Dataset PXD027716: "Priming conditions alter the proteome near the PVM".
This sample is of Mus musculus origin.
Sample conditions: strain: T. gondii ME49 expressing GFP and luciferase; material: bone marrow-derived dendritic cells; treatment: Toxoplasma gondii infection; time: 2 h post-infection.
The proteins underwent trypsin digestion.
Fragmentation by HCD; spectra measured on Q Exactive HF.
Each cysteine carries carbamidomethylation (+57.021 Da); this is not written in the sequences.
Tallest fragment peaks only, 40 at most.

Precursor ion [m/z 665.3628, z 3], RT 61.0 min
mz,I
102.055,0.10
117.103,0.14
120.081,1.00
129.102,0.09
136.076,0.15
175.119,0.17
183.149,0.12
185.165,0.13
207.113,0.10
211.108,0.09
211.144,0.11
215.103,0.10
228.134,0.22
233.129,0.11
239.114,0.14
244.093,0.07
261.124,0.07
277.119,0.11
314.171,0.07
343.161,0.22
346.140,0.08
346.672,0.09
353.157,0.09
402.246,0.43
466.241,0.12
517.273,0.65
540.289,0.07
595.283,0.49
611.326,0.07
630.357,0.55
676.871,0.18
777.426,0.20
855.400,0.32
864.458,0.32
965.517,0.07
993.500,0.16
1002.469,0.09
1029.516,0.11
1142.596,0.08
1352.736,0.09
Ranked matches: {"VQDVVTPILASM[+15.9949]IAHIDR": 0.90}
Mass error: -0.0 ppm | Share of listed intensity explained: 18% | Cleavages seen: 8 of 17 | Protein match: E3 ubiquitin-protein ligase RNF213 (Rnf213, E9Q555) | Location: 3574-3591 | Measured neutral mass: 1993.067 Da | Residues the ladder does not order: V1-Q2, V4-T6, P7-I8, A10-I13, H15-D17
Fragment matches: 228.13 is b2; 343.16 is b3; 676.87 is y12 2+; 175.12 is y1; 1029.52 is y9; 211.11 is b2-NH3; 1352.74 is y12; 1142.60 is y10; 611.33 is y5; 965.52 is y9-CH4SO; 540.29 is y4